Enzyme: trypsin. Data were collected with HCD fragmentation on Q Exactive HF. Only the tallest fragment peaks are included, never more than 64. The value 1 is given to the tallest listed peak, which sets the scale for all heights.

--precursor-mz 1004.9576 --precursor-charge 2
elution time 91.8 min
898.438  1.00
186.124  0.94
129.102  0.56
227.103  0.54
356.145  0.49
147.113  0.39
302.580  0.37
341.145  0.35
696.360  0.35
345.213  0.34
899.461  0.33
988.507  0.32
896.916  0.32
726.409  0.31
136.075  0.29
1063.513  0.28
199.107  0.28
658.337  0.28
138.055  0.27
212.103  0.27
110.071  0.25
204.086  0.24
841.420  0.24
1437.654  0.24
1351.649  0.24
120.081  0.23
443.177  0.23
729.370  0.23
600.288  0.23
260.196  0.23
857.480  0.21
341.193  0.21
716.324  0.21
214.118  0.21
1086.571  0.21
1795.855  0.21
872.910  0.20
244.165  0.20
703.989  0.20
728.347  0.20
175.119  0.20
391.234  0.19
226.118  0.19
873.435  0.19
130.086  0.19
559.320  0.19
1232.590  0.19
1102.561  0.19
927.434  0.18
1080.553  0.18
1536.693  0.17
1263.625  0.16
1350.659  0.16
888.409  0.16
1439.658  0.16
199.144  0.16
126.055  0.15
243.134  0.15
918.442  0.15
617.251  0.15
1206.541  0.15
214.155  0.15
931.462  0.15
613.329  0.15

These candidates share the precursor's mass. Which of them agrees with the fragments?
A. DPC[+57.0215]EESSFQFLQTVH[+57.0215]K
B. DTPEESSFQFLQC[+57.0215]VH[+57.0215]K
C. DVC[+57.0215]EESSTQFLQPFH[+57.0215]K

Chosen: B (DTPEESSFQFLQC[+57.0215]VH[+57.0215]K).

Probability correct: 90%
Peak labels: 110.071: imm H, 120.081: imm F, 129.102: y1-H2O, 130.086: y1-NH3, 147.113: y1, 341.193: y2, 443.177: b4, 600.288: y4, 728.347: y5, 841.420: y6, 888.409: y14-NH3²⁺, 896.916: y14²⁺, 988.507: y7, 1263.625: y9, 1350.659: y10